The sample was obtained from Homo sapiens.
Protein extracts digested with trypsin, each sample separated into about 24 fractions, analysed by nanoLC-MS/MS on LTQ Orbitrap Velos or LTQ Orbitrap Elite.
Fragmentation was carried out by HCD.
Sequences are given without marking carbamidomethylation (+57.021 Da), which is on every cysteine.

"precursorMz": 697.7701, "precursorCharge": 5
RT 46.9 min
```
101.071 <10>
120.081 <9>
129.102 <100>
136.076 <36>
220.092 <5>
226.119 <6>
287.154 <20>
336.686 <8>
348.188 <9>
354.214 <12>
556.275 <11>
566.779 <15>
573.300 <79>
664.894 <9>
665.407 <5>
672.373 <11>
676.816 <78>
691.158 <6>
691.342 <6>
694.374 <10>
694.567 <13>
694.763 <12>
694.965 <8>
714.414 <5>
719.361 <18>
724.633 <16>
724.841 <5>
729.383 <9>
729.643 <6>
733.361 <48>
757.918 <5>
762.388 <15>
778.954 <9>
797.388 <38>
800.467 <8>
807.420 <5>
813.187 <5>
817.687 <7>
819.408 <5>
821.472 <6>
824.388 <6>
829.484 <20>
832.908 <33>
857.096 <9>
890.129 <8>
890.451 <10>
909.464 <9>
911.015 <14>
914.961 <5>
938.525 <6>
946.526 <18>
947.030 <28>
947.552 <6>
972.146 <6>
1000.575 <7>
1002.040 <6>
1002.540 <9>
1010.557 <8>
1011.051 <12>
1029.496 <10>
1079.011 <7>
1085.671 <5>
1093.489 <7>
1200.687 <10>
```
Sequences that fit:
1) KMSGSGRELGEYGLQAYTEVKTVTVKVPQKNS, high
Formula: C151H250N42O50S
Theoretical neutral mass: 3483.8032 Da
Protein: Aldehyde dehydrogenase, mitochondrial (ALDH2, P05091)
Organism: Homo sapiens
Neutral mass: 3483.814 Da
Order not fixed by the main ion series: K1-E11, Y12-G13, T22-V23, T24-V25, P28-Q29, N31-S32
Fragment matches:
573.300 → y5
676.816 → b13++
733.361 → b14++
797.388 → b15++
136.076 → Y immonium
832.908 → b16++
947.030 → y17++ 13C
829.484 → y15++
287.154 → y5++
946.526 → y17++
566.779 → b11++
762.388 → b21+++
911.015 → y16++
354.214 → internal PQK
1011.051 → y18++ 13C
672.373 → y6
556.275 → y5-NH3
1029.496 → b19++
101.071 → Q immonium
1200.687 → y11
694.374 → prec-NH3^5
1002.540 → y18-NH3++ 13C
778.954 → y14++
348.188 → y3
664.894 → y12++
800.467 → y7
1010.557 → y18++
336.686 → y6++
1079.011 → b20++
1000.575 → y9
824.388 → b16-NH3++
226.119 → internal PQ
1002.040 → y18-NH3++
724.841 → b14-NH3++
220.092 → y2